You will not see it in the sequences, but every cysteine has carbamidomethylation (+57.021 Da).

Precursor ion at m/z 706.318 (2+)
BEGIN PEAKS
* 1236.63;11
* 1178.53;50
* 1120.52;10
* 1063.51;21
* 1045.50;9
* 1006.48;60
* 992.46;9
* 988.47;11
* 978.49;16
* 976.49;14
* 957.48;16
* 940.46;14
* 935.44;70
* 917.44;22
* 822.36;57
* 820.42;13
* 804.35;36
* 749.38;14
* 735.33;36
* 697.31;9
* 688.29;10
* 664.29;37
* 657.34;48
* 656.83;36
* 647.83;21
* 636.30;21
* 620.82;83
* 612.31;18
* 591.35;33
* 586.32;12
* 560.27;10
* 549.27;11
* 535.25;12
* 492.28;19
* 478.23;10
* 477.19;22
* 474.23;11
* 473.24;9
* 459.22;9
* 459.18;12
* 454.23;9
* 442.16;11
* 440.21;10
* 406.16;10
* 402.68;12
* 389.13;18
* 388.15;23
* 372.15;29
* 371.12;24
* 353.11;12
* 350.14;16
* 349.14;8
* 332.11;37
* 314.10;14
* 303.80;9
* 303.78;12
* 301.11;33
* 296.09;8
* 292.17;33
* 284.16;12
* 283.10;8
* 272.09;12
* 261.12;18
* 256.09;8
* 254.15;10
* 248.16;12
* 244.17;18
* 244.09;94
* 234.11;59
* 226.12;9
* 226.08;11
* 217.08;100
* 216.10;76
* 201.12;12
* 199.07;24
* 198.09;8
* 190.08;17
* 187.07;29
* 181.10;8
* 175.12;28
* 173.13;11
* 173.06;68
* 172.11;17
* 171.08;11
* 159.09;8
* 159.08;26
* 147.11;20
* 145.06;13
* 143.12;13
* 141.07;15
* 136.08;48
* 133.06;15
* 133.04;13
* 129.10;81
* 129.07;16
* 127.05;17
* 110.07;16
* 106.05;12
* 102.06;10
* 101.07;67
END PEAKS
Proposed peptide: GEYKGEASLAGDQS
Chance of being right: 99%
Modified residues: none
Chemical formula: C58H90N16O25
Monoisotopic mass: 1410.6263 Da
Share of listed intensity explained: 59%
Bond coverage: 12 of 13
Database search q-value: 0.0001
From protein: Fructose-bisphosphate aldolase (LOC116288771, A0A6P8H7K2)
Measured neutral mass: 1410.621 Da
Cleavage: one end was not made by the enzyme
Order not fixed by the main ion series: G1-E2
Assigned peaks:
  101.07 imm Q
  102.06 imm E
  106.05 y1
  129.07 int. AG
  136.08 imm Y
  145.06 int. GD-CO
  159.08 a2
  173.06 int. GD
  173.13 int. SL-CO
  187.07 b2
  201.12 int. SL
  216.10 y2-H2O
  217.08 y2-NH3
  234.11 y2
  244.09 int. DQ
  292.17 int. YK
  301.11 int. GDQ
  332.11 y3-NH3
  349.14 y3
  350.14 b3
  372.15 int. AGDQ
  388.15 y4-H2O
  389.13 y4-NH3
  402.68 b8-H2O++
  406.16 y4
  459.18 y5-H2O
  459.22 b9-H2O++
  477.19 y5
  478.23 b4
  535.25 b5
  636.30 a6
  664.29 b6
  697.31 precursor-H2O++
  735.33 b7
  804.35 b8-H2O
  822.36 b8
  917.44 b9-H2O
  935.44 b9
  978.49 a10
  988.47 b10-H2O
  1006.48 b10
  1045.50 b11-H2O
  1063.51 b11
  1178.53 b12

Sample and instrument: The sample derives from Actinia fragacea. Recorded for this sample: extract: SDT buffer protein extract, trypsin digest. Digestion was done with trypsin. Fragment spectra were generated by HCD and measured on Q Exactive HF.